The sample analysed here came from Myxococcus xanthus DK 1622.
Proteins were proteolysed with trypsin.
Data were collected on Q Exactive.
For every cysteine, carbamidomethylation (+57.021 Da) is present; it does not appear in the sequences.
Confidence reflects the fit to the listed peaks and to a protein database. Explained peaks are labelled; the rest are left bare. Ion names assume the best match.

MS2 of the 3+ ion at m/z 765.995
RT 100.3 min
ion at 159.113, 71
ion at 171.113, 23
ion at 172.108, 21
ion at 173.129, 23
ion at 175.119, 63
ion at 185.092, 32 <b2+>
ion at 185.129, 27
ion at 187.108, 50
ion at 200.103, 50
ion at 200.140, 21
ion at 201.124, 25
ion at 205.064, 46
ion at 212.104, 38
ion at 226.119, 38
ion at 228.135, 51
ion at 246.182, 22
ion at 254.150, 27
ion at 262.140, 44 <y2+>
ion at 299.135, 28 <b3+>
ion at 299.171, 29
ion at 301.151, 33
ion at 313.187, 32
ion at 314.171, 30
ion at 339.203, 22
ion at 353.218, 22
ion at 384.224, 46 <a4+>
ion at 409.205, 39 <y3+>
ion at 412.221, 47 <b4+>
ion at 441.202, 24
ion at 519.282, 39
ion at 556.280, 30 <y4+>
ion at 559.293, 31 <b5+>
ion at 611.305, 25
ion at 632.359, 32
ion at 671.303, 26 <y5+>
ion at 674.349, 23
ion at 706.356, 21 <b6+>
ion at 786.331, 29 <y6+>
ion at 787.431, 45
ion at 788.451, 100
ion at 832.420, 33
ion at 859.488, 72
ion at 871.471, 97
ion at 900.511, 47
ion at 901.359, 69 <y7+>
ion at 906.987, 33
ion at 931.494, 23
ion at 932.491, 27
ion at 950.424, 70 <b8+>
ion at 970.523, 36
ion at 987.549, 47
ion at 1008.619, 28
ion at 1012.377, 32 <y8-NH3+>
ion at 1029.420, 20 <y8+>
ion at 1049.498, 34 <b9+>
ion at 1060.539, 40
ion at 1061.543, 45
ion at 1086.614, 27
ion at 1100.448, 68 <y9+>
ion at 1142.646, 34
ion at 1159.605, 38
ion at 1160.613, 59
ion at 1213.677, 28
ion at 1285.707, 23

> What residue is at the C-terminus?
Lysine (K)

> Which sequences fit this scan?
SPNIFFEDVM[Oxidation]AQDDDFFDK
Reliability: 0.99